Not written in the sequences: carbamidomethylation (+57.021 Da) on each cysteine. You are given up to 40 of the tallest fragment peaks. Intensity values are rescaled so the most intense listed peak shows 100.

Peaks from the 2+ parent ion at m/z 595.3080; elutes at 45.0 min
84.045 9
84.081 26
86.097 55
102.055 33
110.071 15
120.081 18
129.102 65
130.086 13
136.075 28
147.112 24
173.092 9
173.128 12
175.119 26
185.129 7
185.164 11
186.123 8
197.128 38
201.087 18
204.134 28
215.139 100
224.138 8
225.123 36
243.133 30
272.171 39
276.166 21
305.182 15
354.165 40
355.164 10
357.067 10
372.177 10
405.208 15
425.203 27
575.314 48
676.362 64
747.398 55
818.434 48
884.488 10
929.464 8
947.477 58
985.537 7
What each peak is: [(175.119, "y(1) +R"), (276.166, "y(2) +T"), (405.208, "y(3) +E"), (575.314, "y(5) +GI"), (676.362, "y(6) +T"), (747.398, "y(7) +A"), (818.434, "y(8) +A"), (947.477, "y(9) +E"), (243.133, "b(2) +EI"), (372.177, "b(3) +E"), (929.464, "y(9)-H2O"), (225.123, "b(2)-H2O"), (354.165, "b(3)-H2O"), (425.203, "b(4)-H2O"), (102.055, "a(1)"), (215.139, "a(2)"), (173.092, "internal-AT"), (201.087, "internal-EA"), (84.045, "Imm-E-H2O"), (86.097, "Imm-L/I")]
Proposed peptides:
#1 EIEAATGIETR | 99%
Mass error: +2.4 ppm
Explained intensity: 64%
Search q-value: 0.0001
Order taken from the database: E1-I2, G7-I8

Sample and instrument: The proteins had been digested by trypsin.